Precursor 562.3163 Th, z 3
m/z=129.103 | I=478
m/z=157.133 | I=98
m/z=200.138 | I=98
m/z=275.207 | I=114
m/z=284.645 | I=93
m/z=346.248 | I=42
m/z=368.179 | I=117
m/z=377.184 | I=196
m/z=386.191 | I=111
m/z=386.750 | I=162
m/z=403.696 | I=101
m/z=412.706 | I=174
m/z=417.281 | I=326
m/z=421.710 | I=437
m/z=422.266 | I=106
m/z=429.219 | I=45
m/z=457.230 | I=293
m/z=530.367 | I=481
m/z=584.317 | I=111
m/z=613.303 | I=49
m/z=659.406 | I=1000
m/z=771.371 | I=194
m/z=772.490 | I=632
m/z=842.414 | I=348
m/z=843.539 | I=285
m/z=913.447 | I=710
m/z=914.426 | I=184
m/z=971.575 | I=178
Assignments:
mz,ion
275.207,y2 +KK
346.248,y3 +A
417.281,y4 +A
530.367,y5 +I
659.406,y6 +E
772.490,y7 +I
386.750,y7²⁺
843.539,y8 +A
422.266,y8²⁺
971.575,y10 +GA
429.219,b4
613.303,b6 +PS
771.371,b8 +TG
386.191,b8²⁺
842.414,b9 +A
421.710,b9²⁺
913.447,b10 +A
457.230,b10²⁺
129.103,y1-H2O
377.184,b8-H2O²⁺
412.706,b9-H2O²⁺
200.138,internal AK
Putative IDs:
1) TGRNPSTGAAIEIAAKK (99%)
Precursor error: +0.2 ppm
Matched intensity: 90%
Bond coverage: 11 of 16
Measured neutral mass: 1683.927 Da

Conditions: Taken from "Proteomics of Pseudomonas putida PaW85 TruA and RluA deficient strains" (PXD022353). Taxonomy: Pseudomonas putida KT2440. Sample conditions: strain: PaW85 (KT2440 isogenic); material: whole cells; genotype: truA deletion; medium: M9 glucose + casamino acids; time: mid-log phase. Digestion protease: trypsin. Acquired on LTQ Orbitrap XL.